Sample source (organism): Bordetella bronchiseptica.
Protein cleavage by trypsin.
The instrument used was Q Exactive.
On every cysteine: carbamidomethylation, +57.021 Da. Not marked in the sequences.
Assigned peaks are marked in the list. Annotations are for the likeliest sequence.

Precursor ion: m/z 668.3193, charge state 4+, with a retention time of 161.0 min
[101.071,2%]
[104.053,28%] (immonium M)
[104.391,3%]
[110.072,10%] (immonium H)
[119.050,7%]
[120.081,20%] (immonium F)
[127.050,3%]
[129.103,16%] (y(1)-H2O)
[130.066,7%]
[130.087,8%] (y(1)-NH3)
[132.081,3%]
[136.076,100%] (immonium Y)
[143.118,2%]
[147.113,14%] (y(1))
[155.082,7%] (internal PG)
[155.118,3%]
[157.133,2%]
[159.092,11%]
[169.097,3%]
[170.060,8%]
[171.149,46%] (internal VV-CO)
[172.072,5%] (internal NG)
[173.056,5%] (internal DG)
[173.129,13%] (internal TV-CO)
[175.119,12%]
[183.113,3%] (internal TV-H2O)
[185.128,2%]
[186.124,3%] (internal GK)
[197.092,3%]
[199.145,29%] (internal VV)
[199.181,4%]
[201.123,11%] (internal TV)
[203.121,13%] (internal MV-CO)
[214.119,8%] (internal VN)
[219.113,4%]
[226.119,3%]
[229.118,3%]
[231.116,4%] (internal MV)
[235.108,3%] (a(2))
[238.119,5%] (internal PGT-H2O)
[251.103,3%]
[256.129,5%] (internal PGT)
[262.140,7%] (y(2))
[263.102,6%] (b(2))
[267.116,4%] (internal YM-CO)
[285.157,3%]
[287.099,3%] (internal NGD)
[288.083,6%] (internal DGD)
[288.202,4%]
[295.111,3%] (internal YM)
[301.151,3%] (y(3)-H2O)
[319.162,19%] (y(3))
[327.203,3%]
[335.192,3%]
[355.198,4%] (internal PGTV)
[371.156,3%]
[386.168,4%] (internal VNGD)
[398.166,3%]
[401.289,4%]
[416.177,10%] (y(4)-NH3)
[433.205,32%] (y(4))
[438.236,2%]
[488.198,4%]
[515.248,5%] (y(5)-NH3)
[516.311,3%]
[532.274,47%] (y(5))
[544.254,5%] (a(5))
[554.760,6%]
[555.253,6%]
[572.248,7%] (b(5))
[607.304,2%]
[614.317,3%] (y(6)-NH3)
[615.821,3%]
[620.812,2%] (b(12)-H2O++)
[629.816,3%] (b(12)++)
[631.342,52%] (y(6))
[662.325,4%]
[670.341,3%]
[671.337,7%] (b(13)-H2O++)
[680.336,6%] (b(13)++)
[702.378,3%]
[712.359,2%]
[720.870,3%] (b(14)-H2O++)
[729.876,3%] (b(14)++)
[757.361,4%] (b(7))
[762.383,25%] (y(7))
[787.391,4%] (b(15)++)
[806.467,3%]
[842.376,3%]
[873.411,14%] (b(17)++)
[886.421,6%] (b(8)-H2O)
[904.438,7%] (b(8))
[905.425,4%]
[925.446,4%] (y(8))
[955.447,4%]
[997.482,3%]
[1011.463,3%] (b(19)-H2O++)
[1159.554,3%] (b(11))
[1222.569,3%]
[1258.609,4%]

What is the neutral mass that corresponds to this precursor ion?
That works out to 2669.248 Da: (m/z − 1.00728) × 4.

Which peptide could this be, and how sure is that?
FDTAHGKFPGTVTVDGDYMVVNGDK
Confidence: 99%
Alternatives: none close

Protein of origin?
Glyceraldehyde-3-phosphate dehydrogenase (gap, A0ABR4R983), residues 50 to 74.

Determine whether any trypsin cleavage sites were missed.
Number missed: 1, directly after K7.